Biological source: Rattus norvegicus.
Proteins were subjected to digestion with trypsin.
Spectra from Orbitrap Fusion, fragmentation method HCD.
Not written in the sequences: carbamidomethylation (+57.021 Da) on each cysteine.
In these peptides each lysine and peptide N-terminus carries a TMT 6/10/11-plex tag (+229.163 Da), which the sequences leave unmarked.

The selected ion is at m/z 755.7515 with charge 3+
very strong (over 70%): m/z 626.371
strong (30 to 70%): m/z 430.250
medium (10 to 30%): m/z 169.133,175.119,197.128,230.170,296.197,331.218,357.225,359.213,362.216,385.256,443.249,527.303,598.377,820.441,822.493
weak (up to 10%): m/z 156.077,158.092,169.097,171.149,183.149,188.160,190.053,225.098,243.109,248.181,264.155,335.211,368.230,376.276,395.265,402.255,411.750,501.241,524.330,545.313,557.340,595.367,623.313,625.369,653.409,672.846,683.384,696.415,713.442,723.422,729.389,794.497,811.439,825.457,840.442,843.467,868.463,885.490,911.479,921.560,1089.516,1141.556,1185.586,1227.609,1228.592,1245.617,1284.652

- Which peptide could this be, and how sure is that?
    EAPVPVVVSSADGDTARPLR: secure

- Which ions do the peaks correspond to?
  158.09 -> y1-17, 169.10 -> internal AP, 169.13 -> internal PV-28, 175.12 -> y1, 197.13 -> internal PV, 230.17 -> cleaved tag, 296.20 -> internal VPV, 331.22 -> a1, 357.23 -> y6^2+, 359.21 -> b1, 368.23 -> y3-17, 385.26 -> y3, 395.27 -> internal VPVV, 402.26 -> a2, 430.25 -> b2, 443.25 -> y8^2+, 524.33 -> y4-17, 527.30 -> b3, 595.37 -> y5-17, 598.38 -> a4, 623.31 -> y12^2+, 626.37 -> b4, 672.85 -> y13^2+, 696.42 -> y6-17, 713.44 -> y6, 723.42 -> b5, 794.50 -> a6, 811.44 -> y7-17, 820.44 -> y16^2+, 822.49 -> b6, 868.46 -> y8-17, 885.49 -> y8, 921.56 -> b7, 1141.56 -> y11-17, 1227.61 -> y12-18, 1228.59 -> y12-17, 1245.62 -> y12

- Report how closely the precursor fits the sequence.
  The theoretical m/z is 755.7515, which gives an error of 0.0 ppm.

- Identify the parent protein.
  non-specific serine/threonine protein kinase (Lmtk3, F1LSB5), residues 1298 to 1317; number of other genes with the same peptide: 1.

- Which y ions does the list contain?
  y1, y3, y6, y8, y12, y13 and y16.